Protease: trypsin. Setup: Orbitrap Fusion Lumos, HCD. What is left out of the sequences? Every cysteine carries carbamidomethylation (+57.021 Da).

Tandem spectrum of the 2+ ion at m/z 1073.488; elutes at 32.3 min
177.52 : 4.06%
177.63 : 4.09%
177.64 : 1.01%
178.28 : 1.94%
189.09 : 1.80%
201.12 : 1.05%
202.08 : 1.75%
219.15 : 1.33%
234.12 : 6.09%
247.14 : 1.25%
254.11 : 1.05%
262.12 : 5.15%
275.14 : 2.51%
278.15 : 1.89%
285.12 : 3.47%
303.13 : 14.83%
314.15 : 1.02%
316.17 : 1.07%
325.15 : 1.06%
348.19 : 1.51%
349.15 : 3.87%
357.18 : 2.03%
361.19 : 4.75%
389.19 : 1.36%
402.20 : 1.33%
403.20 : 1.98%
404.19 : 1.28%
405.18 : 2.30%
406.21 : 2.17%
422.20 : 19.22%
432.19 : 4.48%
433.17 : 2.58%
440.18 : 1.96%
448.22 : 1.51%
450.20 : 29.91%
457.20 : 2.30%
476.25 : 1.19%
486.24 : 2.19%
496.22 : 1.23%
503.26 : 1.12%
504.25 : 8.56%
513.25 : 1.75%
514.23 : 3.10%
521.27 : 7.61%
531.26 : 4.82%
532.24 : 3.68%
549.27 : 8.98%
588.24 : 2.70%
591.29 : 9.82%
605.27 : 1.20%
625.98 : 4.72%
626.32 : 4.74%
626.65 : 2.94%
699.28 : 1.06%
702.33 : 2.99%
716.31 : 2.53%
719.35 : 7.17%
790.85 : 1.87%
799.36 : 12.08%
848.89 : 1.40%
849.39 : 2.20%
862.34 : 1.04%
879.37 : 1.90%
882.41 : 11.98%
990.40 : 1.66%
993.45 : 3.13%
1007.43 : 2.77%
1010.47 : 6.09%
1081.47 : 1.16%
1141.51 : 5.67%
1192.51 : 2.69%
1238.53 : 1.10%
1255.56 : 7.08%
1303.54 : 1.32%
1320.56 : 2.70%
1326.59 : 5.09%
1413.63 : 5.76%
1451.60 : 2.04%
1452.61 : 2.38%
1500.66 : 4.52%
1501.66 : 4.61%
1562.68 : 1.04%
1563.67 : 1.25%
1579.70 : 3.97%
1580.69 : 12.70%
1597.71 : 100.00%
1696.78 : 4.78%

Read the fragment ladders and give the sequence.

Precursor neutral mass is 2144.961 Da (m/z 1073.488, charge state 2+).

From the C-terminus, the y series, with water plus one proton (19.018) as its origin:
y2 278.15: +259.13 = possibly K + M (order not shown)
y3 406.21: +128.06 = Q
y5 591.29: +185.08 = possibly A + N, or G + Q (order not shown)
y6 719.35: +128.06 = Q
y7 882.41: +163.06 = Y
y8 1010.47: +128.06 = Q
y9 1141.51: +131.04 = M
y10 1255.56: +114.05 = N
y11 1326.59: +71.03 = A
y12 1413.63: +87.04 = S
y13 1500.66: +87.03 = S
y14 1597.71: +97.05 = P
y15 1696.78: +99.07 = V
Remainder from the last y ion to MH+: 449.19 = an unassigned stretch

b series read N-terminus first; origin at a proton (1.007):
b2 189.09: +188.08 = possibly S + T (order not shown)
b3 303.13: +114.04 = N
b4 450.20: +147.07 = F
b5 549.27: +99.07 = V

Reading, N- to C-terminus: <gap 188.08>NFVPSSANMQYQ<gap 185.08>Q<gap 259.13> (unresolved stretches are given as masses).

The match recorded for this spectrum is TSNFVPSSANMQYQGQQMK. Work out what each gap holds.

The gap of 188.08 is TS, calculated 188.080.
The gap of 185.08 is GQ, calculated 185.080.
The gap of 259.13 is MK, calculated 259.135.
Calculated mass 2144.962 Da; observed 2144.961 Da.

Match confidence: 0.99
Explained peaks: 278.15 is y2, 406.21 is y3, 591.29 is y5, 719.35 is y6, 882.41 is y7, 1010.47 is y8, 1141.51 is y9, 1255.56 is y10, 1326.59 is y11, 1413.63 is y12, 1500.66 is y13, 1597.71 is y14, 799.36 is y14(2+), 1696.78 is y15, 848.89 is y15(2+), 189.09 is b2, 303.13 is b3, 450.20 is b4, 549.27 is b5, 389.19 is y3-NH3, 702.33 is y6-NH3, 993.45 is y8-NH3, 1238.53 is y10-NH3, 1579.70 is y14-H2O, 1580.69 is y14-NH3, 790.85 is y14-NH3(2+), 285.12 is b3-H2O, 432.19 is b4-H2O, 433.17 is b4-NH3, 531.26 is b5-H2O, 532.24 is b5-NH3, 275.14 is a3, 422.20 is a4, 521.27 is a5, 202.08 is internal-SN, 219.15 is internal-FV-CO, 234.12 is internal-NF-CO, 247.14 is internal-FV, 262.12 is internal-NF, 314.15 is internal-QGQ, 349.15 is internal-SNF, 361.19 is internal-NFV, 448.22 is internal-SNFV, 457.20 is internal-PSSAN, 588.24 is internal-PSSANM, 849.39 is y15(2+)+i, 1501.66 is y13+i